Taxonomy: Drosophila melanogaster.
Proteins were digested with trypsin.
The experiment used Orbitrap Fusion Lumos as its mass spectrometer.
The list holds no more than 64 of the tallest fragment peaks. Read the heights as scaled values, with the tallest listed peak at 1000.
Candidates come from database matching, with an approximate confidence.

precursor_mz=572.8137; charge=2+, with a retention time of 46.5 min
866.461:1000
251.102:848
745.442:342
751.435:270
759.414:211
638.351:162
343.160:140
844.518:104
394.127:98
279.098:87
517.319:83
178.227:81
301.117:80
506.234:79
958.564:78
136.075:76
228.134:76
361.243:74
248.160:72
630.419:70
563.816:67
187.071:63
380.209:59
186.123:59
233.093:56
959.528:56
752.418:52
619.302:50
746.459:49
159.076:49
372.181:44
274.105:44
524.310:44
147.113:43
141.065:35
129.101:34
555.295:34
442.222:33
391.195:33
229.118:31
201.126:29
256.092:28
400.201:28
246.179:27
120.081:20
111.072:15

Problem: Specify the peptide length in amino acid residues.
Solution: It contains 11 residues.

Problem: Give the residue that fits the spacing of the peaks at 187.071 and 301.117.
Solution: Subtraction gives 114.046, which matches the residue mass of asparagine (N) (114.043).

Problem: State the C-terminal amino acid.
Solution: K = lysine.

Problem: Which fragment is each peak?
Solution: 147.113 = y1+ +K; 246.179 = y2+ +V; 630.419 = y6+; 745.442 = y7+ +D; 844.518 = y8+ +V; 958.564 = y9+ +N; 187.071 = b2+ +GE; 301.117 = b3+ +N; 129.101 = y1-H2O+; 159.076 = a2+; 563.816 = precursor-H2O++

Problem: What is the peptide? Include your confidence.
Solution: GENVDLASIVK - firm
Further peaks fit a co-eluting peptide: DYDLNYLTK, 2+, precursor 572.78. Ions: 248.160 = y2+; 279.098 = b2+; 361.243 = y3+; 394.127 = b3+; 524.310 = y4+; 638.351 = y5+; 751.435 = y6+; 866.461 = y7+